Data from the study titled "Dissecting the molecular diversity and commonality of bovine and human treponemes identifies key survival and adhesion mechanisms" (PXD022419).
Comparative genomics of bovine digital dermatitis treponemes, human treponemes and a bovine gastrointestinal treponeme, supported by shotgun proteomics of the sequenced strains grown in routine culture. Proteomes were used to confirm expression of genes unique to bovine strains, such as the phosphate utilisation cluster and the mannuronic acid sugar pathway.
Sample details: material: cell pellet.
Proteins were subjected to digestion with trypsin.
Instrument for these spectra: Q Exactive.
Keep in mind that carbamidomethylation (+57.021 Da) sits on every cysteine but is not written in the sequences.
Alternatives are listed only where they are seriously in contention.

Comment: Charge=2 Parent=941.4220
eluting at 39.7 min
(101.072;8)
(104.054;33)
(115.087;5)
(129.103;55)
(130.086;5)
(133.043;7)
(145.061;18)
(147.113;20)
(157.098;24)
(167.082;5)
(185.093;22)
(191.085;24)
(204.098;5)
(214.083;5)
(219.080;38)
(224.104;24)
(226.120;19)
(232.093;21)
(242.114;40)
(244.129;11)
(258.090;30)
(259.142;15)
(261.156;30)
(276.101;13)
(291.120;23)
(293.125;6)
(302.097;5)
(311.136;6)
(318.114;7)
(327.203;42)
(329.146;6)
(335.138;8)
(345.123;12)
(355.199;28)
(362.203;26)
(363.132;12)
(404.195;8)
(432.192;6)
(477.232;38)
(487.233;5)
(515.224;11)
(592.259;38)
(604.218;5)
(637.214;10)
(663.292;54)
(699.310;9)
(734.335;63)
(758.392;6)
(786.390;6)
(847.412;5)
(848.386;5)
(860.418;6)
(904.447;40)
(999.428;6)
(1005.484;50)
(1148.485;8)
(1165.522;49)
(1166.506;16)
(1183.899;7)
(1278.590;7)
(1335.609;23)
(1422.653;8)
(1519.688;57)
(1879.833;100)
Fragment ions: 147.113 is y1, 261.156 is y2, 362.203 is y3, 477.232 is y4, 592.259 is y5, 663.292 is y6, 734.335 is y7, 847.412 is y8, 904.447 is y9, 1005.484 is y10, 1165.522 is y11, 1278.590 is y12, 1335.609 is y13, 1422.653 is y14, 1519.688 is y15, 219.080 is b2, 276.101 is b3, 363.132 is b4, 1148.485 is b12, 129.103 is y1-H2O, 130.086 is y1-NH3, 244.129 is y2-NH3, 258.090 is b3-H2O, 345.123 is b4-H2O, 699.310 is b8-H2O, 191.085 is a2, 335.138 is a4, 145.061 is SG internal, 157.098 is SP-CO internal, 167.082 is SP-H2O internal, 185.093 is SP internal, 214.083 is SGS-H2O internal, 224.104 is GSP-H2O internal, 232.093 is SGS internal, 242.114 is GSP internal, 302.097 is ADD internal, 329.146 is SGSP internal, 355.199 is PSGL internal, 432.192 is GLCT internal, 515.224 is PSGLC internal, 104.054 is imm M, 133.043 is imm C(cam)
Proposed peptide: MSGSPSGLCTGLAADDTNK
Certainty: 0.99
Runners-up: none
Formula: C74H124N22O31S2; Error: +2.7 ppm; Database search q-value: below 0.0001; Precursor neutral mass: 1880.829 Da; Residues the ladder does not order: M1-S2